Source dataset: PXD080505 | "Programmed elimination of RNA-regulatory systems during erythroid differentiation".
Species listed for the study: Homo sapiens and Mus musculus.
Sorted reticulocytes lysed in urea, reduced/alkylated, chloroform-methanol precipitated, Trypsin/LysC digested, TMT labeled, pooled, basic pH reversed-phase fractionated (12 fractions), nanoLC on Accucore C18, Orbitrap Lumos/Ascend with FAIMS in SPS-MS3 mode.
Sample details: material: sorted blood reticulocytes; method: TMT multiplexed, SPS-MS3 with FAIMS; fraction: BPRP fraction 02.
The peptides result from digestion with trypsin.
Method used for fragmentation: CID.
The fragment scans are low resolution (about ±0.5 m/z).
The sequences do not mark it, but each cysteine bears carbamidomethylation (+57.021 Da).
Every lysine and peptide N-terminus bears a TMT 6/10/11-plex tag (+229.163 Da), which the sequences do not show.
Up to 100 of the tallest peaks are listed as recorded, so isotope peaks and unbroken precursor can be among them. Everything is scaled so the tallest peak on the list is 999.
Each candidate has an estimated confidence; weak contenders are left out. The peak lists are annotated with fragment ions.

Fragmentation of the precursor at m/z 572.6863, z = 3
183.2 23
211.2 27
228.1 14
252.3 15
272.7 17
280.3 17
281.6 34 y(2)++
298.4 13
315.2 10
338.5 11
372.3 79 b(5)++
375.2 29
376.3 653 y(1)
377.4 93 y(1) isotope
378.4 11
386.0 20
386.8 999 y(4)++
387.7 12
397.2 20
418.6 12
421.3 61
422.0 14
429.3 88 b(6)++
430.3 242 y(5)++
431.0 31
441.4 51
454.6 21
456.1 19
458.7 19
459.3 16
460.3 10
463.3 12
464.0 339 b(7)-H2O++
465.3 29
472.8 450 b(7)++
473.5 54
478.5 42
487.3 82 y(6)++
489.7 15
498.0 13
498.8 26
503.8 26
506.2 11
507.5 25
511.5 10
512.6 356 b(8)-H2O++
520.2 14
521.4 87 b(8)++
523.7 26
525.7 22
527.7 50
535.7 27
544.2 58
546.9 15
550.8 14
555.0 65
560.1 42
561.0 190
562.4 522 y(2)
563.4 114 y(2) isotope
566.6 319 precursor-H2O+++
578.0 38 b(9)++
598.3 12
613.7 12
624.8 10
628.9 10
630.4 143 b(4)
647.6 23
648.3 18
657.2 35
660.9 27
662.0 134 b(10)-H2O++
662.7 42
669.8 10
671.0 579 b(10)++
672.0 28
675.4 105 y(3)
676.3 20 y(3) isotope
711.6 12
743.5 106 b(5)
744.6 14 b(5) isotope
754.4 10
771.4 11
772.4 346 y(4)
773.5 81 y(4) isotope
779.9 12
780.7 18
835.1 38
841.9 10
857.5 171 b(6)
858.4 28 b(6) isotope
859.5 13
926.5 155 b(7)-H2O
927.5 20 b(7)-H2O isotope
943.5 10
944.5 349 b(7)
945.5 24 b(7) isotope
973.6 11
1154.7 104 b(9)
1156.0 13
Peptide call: LTSVLNSPLWK
Estimated confidence: 99%
Next best: -
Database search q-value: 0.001; Protein: Zinc finger ZZ-type and EF-hand domain-containing protein 1 (Zzef1, Q5SSH7); Protein positions: 1241-1251; Taxon: Mus musculus; Observed mass: 1715.037 Da; Order not fixed by the main ion series: L1-V4